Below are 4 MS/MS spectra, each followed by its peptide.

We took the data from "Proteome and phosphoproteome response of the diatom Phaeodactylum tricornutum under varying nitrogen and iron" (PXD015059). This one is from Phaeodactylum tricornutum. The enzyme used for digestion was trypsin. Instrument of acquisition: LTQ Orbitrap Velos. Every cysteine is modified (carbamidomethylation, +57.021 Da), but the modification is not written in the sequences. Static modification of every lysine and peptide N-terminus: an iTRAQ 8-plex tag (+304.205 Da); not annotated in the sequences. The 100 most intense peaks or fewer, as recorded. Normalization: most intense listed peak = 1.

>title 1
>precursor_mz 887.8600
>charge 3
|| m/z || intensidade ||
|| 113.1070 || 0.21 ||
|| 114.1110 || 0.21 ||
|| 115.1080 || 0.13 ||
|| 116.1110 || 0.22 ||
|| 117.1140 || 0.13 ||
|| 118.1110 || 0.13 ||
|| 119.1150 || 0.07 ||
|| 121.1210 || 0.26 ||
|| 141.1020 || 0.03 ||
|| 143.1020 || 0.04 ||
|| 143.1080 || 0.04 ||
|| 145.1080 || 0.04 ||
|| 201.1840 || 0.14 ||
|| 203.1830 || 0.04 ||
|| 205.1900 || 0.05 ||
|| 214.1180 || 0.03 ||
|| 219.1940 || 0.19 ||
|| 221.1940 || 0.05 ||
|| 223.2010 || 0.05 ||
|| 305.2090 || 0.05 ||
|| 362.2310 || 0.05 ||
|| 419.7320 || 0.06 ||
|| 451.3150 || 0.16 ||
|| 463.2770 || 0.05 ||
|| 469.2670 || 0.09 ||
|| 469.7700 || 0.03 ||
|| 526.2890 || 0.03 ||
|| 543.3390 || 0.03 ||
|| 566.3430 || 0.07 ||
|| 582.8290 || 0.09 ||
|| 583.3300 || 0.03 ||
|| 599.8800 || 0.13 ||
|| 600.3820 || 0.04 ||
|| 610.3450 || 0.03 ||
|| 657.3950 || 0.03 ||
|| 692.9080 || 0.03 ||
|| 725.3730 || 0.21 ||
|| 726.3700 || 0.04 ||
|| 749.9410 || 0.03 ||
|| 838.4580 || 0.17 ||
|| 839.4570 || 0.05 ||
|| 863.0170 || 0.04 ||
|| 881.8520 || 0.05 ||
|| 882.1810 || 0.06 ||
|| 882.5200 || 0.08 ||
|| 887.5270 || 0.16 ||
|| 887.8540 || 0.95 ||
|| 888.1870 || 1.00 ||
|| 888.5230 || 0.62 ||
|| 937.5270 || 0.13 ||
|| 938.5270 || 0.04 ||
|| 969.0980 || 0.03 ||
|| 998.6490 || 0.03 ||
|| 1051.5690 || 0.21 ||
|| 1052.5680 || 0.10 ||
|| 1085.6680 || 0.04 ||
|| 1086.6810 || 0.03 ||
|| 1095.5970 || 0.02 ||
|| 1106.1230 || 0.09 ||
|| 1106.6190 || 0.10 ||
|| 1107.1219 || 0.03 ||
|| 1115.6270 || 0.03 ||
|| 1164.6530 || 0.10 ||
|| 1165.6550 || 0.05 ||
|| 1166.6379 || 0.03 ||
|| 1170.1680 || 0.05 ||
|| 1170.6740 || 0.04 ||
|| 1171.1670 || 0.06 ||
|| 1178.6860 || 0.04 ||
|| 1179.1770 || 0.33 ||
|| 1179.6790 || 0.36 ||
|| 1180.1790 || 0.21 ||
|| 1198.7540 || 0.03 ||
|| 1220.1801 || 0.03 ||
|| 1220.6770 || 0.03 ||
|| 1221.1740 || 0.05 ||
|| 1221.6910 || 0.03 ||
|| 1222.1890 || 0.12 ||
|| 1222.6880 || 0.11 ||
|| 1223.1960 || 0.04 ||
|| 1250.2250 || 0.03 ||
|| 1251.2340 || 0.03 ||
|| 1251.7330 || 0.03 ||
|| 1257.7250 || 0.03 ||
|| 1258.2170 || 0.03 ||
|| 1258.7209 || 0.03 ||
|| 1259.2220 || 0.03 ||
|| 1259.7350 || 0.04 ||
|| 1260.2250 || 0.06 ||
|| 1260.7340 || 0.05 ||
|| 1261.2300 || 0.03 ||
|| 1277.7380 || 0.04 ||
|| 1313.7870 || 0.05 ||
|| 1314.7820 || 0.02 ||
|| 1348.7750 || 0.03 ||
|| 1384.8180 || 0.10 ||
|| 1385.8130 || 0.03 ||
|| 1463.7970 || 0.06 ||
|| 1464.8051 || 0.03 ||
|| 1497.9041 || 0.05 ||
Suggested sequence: GTFDLVNILADLSKDK - 0.99
Fragment annotation:
* 113.1070 = reporter ion
* 114.1110 = reporter ion
* 115.1080 = reporter ion
* 116.1110 = reporter ion
* 117.1140 = reporter ion
* 118.1110 = reporter ion
* 119.1150 = reporter ion
* 121.1210 = reporter ion
* 214.1180 = internal VN
* 305.2090 = cleaved tag
* 362.2310 = b1
* 451.3150 = y1
* 463.2770 = b2
* 543.3390 = y4^2
* 566.3430 = y2
* 599.8800 = y5^2
* 600.3820 = y5^2 M+1
* 610.3450 = b3
* 657.3950 = y6^2
* 692.9080 = y7^2
* 725.3730 = b4
* 726.3700 = b4 M+1
* 838.4580 = b5
* 839.4570 = b5 M+1
* 863.0170 = y10^2
* 881.8520 = prec-H2O^3
* 882.1810 = prec-H2O^3 M+1
* 882.5200 = prec-H2O^3 M+2
* 887.8540 = prec^3
* 888.1870 = prec^3 M+1
* 888.5230 = prec^3 M+2
* 937.5270 = b6
* 938.5270 = b6 M+1
* 969.0980 = y12^2
* 998.6490 = y3
* 1051.5690 = b7
* 1052.5680 = b7 M+1
* 1085.6680 = y4
* 1106.1230 = b15^2
* 1106.6190 = b15^2 M+1
* 1107.1219 = b15^2 M+2
* 1164.6530 = b8
* 1165.6550 = b8 M+1
* 1198.7540 = y5
* 1277.7380 = b9
* 1313.7870 = y6
* 1314.7820 = y6 M+1
* 1348.7750 = b10
* 1384.8180 = y7
* 1385.8130 = y7 M+1
* 1463.7970 = b11
* 1464.8051 = b11 M+1
* 1497.9041 = y8

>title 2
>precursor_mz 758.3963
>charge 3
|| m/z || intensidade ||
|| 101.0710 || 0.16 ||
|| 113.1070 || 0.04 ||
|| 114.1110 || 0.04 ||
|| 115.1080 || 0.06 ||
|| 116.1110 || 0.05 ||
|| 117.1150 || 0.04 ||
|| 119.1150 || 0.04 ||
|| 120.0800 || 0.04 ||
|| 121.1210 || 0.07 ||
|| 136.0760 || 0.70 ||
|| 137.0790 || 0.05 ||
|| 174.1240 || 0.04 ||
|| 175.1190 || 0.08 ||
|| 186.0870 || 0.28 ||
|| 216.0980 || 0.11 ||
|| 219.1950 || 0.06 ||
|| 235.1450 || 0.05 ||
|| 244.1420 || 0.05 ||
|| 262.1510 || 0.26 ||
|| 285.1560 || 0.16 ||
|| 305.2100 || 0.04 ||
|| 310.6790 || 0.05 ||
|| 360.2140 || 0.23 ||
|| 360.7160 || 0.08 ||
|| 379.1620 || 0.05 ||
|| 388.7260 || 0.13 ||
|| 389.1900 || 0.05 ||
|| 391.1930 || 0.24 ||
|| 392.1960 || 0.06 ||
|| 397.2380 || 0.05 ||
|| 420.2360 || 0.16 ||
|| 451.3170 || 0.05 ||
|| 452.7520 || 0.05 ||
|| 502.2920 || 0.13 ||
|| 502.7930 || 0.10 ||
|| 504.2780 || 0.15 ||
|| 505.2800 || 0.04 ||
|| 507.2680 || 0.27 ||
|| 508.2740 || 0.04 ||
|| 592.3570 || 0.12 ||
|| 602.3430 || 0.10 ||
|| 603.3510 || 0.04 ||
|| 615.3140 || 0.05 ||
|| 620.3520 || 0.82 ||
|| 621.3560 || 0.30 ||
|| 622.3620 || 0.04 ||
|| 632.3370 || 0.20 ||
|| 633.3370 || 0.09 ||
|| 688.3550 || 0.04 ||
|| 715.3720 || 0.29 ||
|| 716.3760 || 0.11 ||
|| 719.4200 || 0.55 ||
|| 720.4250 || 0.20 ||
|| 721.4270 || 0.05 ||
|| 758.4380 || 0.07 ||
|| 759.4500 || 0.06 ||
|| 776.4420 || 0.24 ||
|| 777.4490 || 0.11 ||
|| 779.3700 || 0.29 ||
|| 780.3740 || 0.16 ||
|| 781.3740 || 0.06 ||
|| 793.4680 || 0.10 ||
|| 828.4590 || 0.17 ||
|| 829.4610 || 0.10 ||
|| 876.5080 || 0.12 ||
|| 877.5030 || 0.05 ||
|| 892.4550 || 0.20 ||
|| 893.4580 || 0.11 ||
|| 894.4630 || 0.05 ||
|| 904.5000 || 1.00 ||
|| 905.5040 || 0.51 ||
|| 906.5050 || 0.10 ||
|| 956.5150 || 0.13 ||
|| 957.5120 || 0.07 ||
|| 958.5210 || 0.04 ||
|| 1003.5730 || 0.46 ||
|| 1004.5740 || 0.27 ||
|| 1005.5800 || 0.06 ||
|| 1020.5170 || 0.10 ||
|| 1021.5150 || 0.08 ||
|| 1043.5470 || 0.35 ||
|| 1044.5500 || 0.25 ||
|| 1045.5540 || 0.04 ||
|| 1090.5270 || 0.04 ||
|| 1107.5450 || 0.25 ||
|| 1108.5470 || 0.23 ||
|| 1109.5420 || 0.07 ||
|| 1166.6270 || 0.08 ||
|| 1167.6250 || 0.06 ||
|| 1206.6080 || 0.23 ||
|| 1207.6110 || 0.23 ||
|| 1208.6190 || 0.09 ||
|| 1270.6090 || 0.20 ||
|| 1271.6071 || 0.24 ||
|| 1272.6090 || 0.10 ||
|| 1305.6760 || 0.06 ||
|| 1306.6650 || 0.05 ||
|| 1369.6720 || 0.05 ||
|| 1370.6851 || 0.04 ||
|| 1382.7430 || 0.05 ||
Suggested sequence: DSIVGQVYSQIM(ox)QIESR - 0.99
Fragment annotation:
* 101.0710 = immonium Q
* 113.1070 = reporter ion
* 114.1110 = reporter ion
* 115.1080 = reporter ion
* 116.1110 = reporter ion
* 117.1150 = reporter ion
* 119.1150 = reporter ion
* 121.1210 = reporter ion
* 136.0760 = immonium Y
* 137.0790 = immonium Y M+1
* 175.1190 = y1
* 186.0870 = internal GQ
* 216.0980 = internal SQ
* 244.1420 = y2-H2O
* 262.1510 = y2
* 285.1560 = internal VGQ
* 305.2100 = cleaved tag
* 379.1620 = internal YSQ
* 391.1930 = y3
* 392.1960 = y3 M+1
* 420.2360 = b1
* 504.2780 = y4
* 505.2800 = y4 M+1
* 507.2680 = b2
* 508.2740 = b2 M+1
* 592.3570 = a3
* 602.3430 = b3-H2O
* 603.3510 = b3-H2O M+1
* 615.3140 = y5-NH3
* 620.3520 = b3
* 621.3560 = b3 M+1
* 622.3620 = b3 M+2
* 632.3370 = y5
* 633.3370 = y5 M+1
* 715.3720 = y6-CH4SO
* 716.3760 = y6-CH4SO M+1
* 719.4200 = b4
* 720.4250 = b4 M+1
* 721.4270 = b4 M+2
* 776.4420 = b5
* 777.4490 = b5 M+1
* 779.3700 = y6
* 780.3740 = y6 M+1
* 781.3740 = y6 M+2
* 828.4590 = y7-CH4SO
* 829.4610 = y7-CH4SO M+1
* 876.5080 = a6
* 892.4550 = y7
* 893.4580 = y7 M+1
* 894.4630 = y7 M+2
* 904.5000 = b6
* 905.5040 = b6 M+1
* 906.5050 = b6 M+2
* 956.5150 = y8-CH4SO
* 957.5120 = y8-CH4SO M+1
* 958.5210 = y8-CH4SO M+2
* 1003.5730 = b7
* 1004.5740 = b7 M+1
* 1005.5800 = b7 M+2
* 1020.5170 = y8
* 1021.5150 = y8 M+1
* 1043.5470 = y9-CH4SO
* 1044.5500 = y9-CH4SO M+1
* 1045.5540 = y9-CH4SO M+2
* 1090.5270 = y9-NH3
* 1107.5450 = y9
* 1108.5470 = y9 M+1
* 1109.5420 = y9 M+2
* 1166.6270 = b8
* 1167.6250 = b8 M+1
* 1206.6080 = y10-CH4SO
* 1207.6110 = y10-CH4SO M+1
* 1208.6190 = y10-CH4SO M+2
* 1270.6090 = y10
* 1271.6071 = y10 M+1
* 1272.6090 = y10 M+2
* 1305.6760 = y11-CH4SO
* 1369.6720 = y11
* 1370.6851 = y11 M+1

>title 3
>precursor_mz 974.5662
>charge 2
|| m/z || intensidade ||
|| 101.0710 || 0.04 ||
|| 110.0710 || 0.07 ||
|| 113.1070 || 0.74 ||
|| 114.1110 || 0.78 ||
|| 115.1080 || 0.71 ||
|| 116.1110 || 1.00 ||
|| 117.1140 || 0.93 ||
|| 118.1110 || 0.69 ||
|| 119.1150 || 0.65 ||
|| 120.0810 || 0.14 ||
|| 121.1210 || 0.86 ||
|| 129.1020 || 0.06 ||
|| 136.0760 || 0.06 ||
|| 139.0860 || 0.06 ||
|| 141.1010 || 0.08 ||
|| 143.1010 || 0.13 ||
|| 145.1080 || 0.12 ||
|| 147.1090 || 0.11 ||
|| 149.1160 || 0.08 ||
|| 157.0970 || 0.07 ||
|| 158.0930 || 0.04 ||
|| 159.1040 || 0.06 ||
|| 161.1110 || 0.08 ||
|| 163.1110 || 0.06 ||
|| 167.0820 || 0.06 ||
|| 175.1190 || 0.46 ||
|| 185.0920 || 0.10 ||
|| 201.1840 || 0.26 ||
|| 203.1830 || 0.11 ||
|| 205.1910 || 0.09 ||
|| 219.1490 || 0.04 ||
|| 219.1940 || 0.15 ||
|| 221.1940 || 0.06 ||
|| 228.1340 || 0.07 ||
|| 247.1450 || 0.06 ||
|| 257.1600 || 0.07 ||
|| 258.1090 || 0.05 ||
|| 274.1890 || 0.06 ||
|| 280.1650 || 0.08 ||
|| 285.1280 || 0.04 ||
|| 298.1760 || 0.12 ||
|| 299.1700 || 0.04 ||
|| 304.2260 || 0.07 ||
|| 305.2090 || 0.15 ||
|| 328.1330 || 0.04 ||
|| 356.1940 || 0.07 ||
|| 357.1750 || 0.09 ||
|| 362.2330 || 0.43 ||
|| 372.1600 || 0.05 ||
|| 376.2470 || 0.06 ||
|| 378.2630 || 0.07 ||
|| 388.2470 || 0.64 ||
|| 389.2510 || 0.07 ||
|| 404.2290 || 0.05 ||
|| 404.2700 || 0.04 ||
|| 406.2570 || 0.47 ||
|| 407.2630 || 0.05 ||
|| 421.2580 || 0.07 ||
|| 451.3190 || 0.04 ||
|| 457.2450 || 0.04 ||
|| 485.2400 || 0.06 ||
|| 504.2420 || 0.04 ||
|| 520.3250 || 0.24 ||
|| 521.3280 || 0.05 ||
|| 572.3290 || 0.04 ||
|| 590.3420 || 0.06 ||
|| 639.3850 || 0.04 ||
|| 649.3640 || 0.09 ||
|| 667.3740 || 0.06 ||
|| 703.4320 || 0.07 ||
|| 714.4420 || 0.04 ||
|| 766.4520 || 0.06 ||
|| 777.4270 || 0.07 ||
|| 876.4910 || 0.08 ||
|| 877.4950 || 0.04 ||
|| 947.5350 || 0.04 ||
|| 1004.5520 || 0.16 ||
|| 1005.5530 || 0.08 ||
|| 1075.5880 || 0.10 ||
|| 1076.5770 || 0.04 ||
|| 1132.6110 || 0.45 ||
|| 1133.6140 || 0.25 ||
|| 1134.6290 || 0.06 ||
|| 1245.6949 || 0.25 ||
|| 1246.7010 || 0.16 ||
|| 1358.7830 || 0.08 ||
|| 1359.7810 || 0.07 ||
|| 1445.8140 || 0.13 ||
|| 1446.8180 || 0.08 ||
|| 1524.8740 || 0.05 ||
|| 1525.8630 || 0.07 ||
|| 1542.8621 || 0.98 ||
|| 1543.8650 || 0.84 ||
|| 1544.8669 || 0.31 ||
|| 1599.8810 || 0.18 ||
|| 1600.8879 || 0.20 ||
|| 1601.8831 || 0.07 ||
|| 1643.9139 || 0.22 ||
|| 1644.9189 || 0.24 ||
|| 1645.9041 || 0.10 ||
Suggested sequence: TPSLLGAGAVQEVFVR - 0.99
Fragment annotation:
* 101.0710 = immonium Q
* 113.1070 = reporter ion
* 114.1110 = reporter ion
* 115.1080 = reporter ion
* 116.1110 = reporter ion
* 117.1140 = reporter ion
* 118.1110 = reporter ion
* 119.1150 = reporter ion
* 121.1210 = reporter ion
* 157.0970 = internal PS-CO
* 158.0930 = y1-NH3
* 167.0820 = internal PS-H2O
* 175.1190 = y1
* 185.0920 = internal PS
* 219.1490 = internal VF-CO
* 228.1340 = internal VQ
* 247.1450 = internal VF
* 257.1600 = y2-NH3
* 258.1090 = internal QE
* 274.1890 = y2
* 280.1650 = internal PSL-H2O
* 298.1760 = internal PSL
* 299.1700 = internal AVQ
* 356.1940 = internal GAVQ
* 357.1750 = internal VQE
* 378.2630 = a1
* 404.2290 = y3-NH3
* 406.2570 = b1
* 407.2630 = b1 M+1
* 421.2580 = y3
* 504.2420 = internal QEVF
* 520.3250 = y4
* 521.3280 = y4 M+1
* 572.3290 = b3-H2O
* 590.3420 = b3
* 649.3640 = y5
* 703.4320 = b4
* 777.4270 = y6
* 876.4910 = y7
* 877.4950 = y7 M+1
* 947.5350 = y8
* 1004.5520 = y9
* 1005.5530 = y9 M+1
* 1075.5880 = y10
* 1132.6110 = y11
* 1133.6140 = y11 M+1
* 1245.6949 = y12
* 1246.7010 = y12 M+1
* 1358.7830 = y13
* 1359.7810 = y13 M+1
* 1445.8140 = y14
* 1446.8180 = y14 M+1
* 1524.8740 = y15-H2O
* 1542.8621 = y15
* 1543.8650 = y15 M+1
* 1544.8669 = y15 M+2

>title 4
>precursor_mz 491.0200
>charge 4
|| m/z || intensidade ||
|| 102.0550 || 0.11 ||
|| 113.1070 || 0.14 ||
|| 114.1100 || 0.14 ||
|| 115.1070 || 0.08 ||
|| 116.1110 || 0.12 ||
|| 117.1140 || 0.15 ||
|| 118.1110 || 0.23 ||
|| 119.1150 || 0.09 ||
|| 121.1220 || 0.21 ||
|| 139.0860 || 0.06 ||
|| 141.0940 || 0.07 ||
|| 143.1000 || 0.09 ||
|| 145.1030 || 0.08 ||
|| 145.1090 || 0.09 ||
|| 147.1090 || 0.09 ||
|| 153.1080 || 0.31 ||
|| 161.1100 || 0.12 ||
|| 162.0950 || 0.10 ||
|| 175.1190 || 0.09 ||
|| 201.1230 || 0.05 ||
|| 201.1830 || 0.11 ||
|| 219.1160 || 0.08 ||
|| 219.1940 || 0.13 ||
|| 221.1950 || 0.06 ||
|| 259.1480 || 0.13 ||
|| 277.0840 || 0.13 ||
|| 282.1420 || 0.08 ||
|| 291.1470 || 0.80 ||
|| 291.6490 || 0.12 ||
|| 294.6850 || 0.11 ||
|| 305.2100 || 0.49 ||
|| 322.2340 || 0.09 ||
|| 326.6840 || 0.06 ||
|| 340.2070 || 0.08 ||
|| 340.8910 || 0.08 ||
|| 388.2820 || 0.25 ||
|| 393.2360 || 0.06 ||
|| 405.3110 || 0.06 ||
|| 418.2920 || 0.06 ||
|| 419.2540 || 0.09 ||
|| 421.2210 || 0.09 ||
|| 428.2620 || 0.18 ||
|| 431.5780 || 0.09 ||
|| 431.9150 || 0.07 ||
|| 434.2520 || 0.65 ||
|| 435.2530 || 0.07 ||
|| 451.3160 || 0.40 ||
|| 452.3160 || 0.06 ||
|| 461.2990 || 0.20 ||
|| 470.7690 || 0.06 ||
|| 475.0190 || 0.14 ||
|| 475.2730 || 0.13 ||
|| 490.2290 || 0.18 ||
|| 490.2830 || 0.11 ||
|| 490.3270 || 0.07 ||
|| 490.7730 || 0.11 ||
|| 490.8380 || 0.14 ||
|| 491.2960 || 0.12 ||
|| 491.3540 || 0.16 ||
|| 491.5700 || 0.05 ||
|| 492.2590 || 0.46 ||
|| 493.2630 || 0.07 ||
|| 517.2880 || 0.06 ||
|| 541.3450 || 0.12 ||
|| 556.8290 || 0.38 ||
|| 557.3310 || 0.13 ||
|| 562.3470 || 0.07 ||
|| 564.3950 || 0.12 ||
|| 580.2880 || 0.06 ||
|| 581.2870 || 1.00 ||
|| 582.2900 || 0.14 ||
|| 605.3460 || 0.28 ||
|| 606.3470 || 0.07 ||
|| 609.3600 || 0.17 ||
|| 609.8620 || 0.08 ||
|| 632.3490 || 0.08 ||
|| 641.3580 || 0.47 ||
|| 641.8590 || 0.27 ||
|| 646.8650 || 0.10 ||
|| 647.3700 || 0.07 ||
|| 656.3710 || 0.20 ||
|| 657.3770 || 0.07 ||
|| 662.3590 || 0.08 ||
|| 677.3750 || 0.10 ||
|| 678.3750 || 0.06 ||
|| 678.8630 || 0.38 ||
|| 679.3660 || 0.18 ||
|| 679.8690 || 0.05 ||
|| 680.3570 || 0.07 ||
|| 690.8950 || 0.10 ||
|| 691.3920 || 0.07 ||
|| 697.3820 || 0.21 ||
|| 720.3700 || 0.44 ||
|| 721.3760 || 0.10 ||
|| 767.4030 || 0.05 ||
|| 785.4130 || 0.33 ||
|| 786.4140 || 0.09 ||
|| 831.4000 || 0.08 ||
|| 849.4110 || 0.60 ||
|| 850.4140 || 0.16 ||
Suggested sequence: EM(ox)VKEDLAM(ox)VR - 0.99
Fragment annotation:
* 102.0550 = immonium E
* 113.1070 = reporter ion
* 114.1100 = reporter ion
* 115.1070 = reporter ion
* 116.1110 = reporter ion
* 117.1140 = reporter ion
* 118.1110 = reporter ion
* 119.1150 = reporter ion
* 121.1220 = reporter ion
* 175.1190 = y1
* 305.2100 = cleaved tag
* 421.2210 = y3
* 428.2620 = y4-CH4SO
* 434.2520 = b1
* 435.2530 = b1 M+1
* 475.0190 = prec-CH4SO^4
* 475.2730 = prec-CH4SO^4 M+1
* 517.2880 = b2-CH4SO
* 541.3450 = y5-CH4SO
* 556.8290 = b4^2
* 557.3310 = b4^2 M+1
* 581.2870 = b2
* 582.2900 = b2 M+1
* 605.3460 = y5
* 606.3470 = y5 M+1
* 609.3600 = y8-CH4SO^2
* 609.8620 = y8-CH4SO^2 M+1
* 632.3490 = y8-H2O^2
* 641.3580 = y8^2
* 641.8590 = y8^2 M+1
* 656.3710 = y6-CH4SO
* 657.3770 = y6-CH4SO M+1
* 662.3590 = b3-H2O
* 677.3750 = internal KED
* 678.3750 = internal KED M+1
* 678.8630 = b6^2
* 679.3660 = b6^2 M+1
* 679.8690 = b6^2 M+2
* 680.3570 = b3
* 690.8950 = y9^2
* 691.3920 = y9^2 M+1
* 720.3700 = y6
* 721.3760 = y6 M+1
* 785.4130 = y7-CH4SO
* 786.4140 = y7-CH4SO M+1
* 831.4000 = y7-H2O
* 849.4110 = y7
* 850.4140 = y7 M+1